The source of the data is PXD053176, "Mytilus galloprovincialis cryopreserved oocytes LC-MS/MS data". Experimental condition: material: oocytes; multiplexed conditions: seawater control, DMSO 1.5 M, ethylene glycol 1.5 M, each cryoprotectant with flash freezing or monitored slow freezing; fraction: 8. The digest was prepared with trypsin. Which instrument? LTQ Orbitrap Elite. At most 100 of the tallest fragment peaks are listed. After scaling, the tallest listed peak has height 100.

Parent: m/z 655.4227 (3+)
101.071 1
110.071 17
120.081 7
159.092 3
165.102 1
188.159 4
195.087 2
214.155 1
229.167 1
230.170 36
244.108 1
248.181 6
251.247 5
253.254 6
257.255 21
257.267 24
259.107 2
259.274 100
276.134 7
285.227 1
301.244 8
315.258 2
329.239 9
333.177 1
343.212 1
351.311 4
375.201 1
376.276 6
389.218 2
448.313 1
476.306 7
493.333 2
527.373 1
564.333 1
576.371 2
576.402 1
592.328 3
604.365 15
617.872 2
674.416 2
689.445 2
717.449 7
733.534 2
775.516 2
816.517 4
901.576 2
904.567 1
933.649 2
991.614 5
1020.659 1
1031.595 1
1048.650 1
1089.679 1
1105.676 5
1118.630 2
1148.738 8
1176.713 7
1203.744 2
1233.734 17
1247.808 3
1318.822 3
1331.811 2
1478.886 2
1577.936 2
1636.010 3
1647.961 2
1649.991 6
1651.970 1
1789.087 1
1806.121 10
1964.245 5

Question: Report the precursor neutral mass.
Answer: Evaluating 3 × (m/z − 1.00728) gives 1963.246 Da.

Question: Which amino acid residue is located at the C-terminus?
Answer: K = lysine.

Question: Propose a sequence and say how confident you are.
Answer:
1. [TMT6plex]-VFQLVSQSLK[TMT6plex]K[TMT6plex]: 99%

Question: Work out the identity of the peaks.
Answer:
376.276  y1
733.534  y2
933.649  y4
1148.738  y6
1247.808  y7
1636.010  y10
329.239  b1
476.306  b2
604.365  b3
717.449  b4
816.517  b5
1118.630  b8
301.244  a1
448.313  a2
576.371  a3
1964.245  precursor
389.218  internal FQL
101.071  Imm-Q
120.081  Imm-F
230.170  whole tag

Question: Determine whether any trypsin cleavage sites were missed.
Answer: The sequence shows 1: after K10.

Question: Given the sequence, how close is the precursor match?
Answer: Against the calculated m/z of 655.4219, the error is +1.2 ppm.